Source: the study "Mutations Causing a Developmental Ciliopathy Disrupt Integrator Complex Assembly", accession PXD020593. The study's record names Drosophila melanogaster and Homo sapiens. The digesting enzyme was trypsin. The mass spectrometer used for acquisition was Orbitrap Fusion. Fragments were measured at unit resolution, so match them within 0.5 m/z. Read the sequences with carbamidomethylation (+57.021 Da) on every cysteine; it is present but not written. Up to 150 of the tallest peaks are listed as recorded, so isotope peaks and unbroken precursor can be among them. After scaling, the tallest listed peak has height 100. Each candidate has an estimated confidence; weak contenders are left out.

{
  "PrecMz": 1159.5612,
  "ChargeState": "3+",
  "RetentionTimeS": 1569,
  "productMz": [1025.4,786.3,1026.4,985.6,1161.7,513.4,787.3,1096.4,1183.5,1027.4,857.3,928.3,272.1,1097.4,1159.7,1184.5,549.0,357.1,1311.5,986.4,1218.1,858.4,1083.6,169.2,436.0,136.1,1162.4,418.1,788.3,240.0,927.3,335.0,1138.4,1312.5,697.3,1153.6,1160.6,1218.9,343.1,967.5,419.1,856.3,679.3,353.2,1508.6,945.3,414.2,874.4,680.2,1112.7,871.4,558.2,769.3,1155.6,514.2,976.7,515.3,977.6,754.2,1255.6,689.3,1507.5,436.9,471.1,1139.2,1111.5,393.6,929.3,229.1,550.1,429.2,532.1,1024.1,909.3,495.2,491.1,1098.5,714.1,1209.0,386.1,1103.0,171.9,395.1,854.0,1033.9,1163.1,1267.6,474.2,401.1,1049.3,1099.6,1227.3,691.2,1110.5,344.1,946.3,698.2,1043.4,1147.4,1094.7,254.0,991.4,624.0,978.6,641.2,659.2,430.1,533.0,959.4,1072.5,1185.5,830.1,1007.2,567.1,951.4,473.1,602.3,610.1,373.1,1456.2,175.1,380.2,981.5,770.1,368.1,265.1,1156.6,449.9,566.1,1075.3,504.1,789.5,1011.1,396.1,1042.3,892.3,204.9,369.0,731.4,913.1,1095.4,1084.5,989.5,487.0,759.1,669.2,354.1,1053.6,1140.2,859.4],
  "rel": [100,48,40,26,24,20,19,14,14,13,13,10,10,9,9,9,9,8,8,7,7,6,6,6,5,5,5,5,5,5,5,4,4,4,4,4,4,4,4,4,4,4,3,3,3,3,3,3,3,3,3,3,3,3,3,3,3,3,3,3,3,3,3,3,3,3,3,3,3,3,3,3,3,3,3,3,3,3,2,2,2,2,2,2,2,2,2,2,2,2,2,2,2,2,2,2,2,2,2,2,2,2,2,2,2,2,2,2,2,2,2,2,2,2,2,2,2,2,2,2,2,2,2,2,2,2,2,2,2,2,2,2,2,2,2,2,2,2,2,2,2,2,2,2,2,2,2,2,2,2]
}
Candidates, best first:
* GNYTMFDNVIRPVPMQGGSTGASAPAAPSSTAAPR (0.99)
Modified residues: none
Calculated mass: 3475.6613 Da
Share of listed intensity explained: 56%
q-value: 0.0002
Measured neutral mass: 3475.662 Da
Residues the ladder does not order: G1-N2, M5-F6, D7-N8, V9-I10, R11-V13, P14-M15, Q16-A22, S29-T31, P34-R35
Annotated peaks: b2 171.9 | y2-H2O 254.0 | y2 272.1 | b3 335.0 | y3 343.1 | y4 414.2 | b4 436.0 | y11++ 513.4 | y12++ or b5-H2O 549.0 | y7 689.3 | b6 714.1 | y8 786.3 | y8 isotope 787.3 | y9 857.3 | y9 isotope 858.4 | y20++ 871.4 | y10 928.3 | y10 isotope 929.3 | y22++ 985.6 | y11 1025.4 | y11 isotope 1026.4 | y12 1096.4 | y12 isotope 1097.4 | b22++ 1147.4 | y25++ 1161.7 | y13 1183.5 | y13 isotope 1184.5 | y27++ 1267.6 | y15 or b11 1311.5 | b13 1507.5 | b13 isotope 1508.6